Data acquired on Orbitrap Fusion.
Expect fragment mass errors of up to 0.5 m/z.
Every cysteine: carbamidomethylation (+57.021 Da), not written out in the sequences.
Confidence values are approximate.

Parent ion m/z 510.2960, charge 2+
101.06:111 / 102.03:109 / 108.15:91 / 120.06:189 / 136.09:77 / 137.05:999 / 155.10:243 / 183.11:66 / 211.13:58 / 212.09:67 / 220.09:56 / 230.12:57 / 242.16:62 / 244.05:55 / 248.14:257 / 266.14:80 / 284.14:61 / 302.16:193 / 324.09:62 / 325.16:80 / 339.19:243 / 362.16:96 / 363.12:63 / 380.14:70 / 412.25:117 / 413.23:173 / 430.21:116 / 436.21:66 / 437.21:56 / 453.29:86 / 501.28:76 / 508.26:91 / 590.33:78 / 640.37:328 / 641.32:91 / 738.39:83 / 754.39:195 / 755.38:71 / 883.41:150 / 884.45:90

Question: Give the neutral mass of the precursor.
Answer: The neutral mass is 1018.577 Da, from (m/z − 1.00728) × 2.

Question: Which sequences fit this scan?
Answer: K[+8.0142]ENPLQFK[+8.0142] (confidence 99%)

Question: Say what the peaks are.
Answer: Imm-F (120.06), y1-H2O+ (137.05), y1+ (155.10), b2-H2O+ (248.14), b2+ (266.14), y2-H2O+ (284.14), y2+ (302.16), b3-H2O+ (362.16), b3+ (380.14), y3-H2O+ (412.25), y3-NH3+ (413.23), y3+ (430.21), precursor-H2O++ (501.28), b5+ (590.33), y5+ (640.37), y5+ isotope (641.32), y6+ (754.39), y6+ isotope (755.38), y7+ (883.41), y7+ isotope (884.45)

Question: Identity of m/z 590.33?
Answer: m/z 590.33 = b5+; the first 5 residues (KENPL), charge 1+.

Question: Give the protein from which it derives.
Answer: Ezrin (EZR, P15311), residues 72 to 79 (not unique: other genes encoding it, 1).

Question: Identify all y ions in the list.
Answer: y1, y2, y3, y5, y6 and y7.